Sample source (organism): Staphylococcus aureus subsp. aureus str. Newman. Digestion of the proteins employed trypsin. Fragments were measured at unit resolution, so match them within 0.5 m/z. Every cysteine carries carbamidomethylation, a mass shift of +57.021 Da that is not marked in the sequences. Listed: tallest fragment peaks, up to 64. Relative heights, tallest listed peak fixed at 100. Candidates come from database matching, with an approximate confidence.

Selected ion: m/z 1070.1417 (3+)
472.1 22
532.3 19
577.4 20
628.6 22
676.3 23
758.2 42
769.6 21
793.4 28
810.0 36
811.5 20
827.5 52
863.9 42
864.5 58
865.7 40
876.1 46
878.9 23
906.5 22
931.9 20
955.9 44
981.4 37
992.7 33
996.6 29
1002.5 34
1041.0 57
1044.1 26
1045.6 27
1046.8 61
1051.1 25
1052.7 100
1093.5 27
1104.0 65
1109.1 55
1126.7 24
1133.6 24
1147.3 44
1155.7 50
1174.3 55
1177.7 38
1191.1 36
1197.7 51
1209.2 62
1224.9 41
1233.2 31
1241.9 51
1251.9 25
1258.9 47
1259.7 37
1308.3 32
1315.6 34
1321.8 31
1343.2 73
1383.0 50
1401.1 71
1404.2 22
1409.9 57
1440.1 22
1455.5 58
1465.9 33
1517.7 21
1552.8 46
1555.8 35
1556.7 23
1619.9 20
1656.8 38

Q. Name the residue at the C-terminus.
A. That is arginine (R).

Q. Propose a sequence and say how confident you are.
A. SVNTSSNATSKDESFTSNSSNAQATDSVSER - 99%

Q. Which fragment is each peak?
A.
* 864.5 = y8
* 1409.9 = b28 2+
* 1109.1 = b22 2+
* 1174.3 = y22 2+
* 827.5 = y16 2+
* 1552.8 = y15
* 1224.9 = y23 2+
* 865.7 = y8 isotope
* 1656.8 = b16
* 1177.7 = y11
* 1555.8 = b15
* 992.7 = y9
* 1465.9 = y14
* 1321.8 = b13
* 793.4 = y7
* 1045.6 = y10-H2O
* 1556.7 = b15 isotope
* 676.3 = y13 2+
* 1404.2 = y27 2+
* 1517.7 = b30 2+
* 769.6 = b15-H2O 2+
* 577.4 = y5
* 532.3 = y10 2+

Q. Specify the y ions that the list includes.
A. y5, y7, y8, y9, y10, y11, y13, y14, y15, y16, y22, y23 and y27.